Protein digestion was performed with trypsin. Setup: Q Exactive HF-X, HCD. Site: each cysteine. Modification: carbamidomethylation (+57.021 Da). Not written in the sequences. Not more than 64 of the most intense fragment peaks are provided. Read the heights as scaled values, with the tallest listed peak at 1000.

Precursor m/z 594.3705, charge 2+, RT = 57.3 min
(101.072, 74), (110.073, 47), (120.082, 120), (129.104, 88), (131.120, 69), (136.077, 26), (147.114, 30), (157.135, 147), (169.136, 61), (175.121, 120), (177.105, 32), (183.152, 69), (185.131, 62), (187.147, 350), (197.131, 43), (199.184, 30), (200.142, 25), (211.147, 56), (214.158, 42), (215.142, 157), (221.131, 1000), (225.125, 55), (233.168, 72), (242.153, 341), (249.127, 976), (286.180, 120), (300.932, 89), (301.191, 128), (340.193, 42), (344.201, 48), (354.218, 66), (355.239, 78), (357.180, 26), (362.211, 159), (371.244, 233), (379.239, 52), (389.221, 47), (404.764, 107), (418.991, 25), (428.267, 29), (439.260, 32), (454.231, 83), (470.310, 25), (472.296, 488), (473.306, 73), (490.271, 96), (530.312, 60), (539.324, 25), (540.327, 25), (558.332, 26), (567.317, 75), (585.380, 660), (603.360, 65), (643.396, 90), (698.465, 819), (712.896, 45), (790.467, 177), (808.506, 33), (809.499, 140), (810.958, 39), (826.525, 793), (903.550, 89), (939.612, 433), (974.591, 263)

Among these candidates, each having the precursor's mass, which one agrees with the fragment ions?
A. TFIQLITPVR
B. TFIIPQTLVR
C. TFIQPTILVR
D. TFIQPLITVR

The answer is TFIQLITPVR, option A.

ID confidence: firm
Fragment matches:
ion	m/z
imm(Q)	101.07
imm(F)	120.08
int PV-28	169.14
y1	175.12
int PV	197.13
int IQ-28	214.16
a2	221.13
int IQ	242.15
b2	249.13
b3-18	344.20
y3-17	354.22
int IQL	355.24
b3	362.21
y3	371.24
int FIQ	389.22
y7-18^2	404.76
y8^2	470.31
y4	472.30
b4	490.27
y5	585.38
b5	603.36
y6	698.47
y7-17	809.50
y7	826.53
y8	939.61
Probably mixed in: TIALFINQIR [z=2] - b2 215.14, b3 286.18, y4 530.31, y5 643.40, y6 790.47, y7 903.55, y8 974.59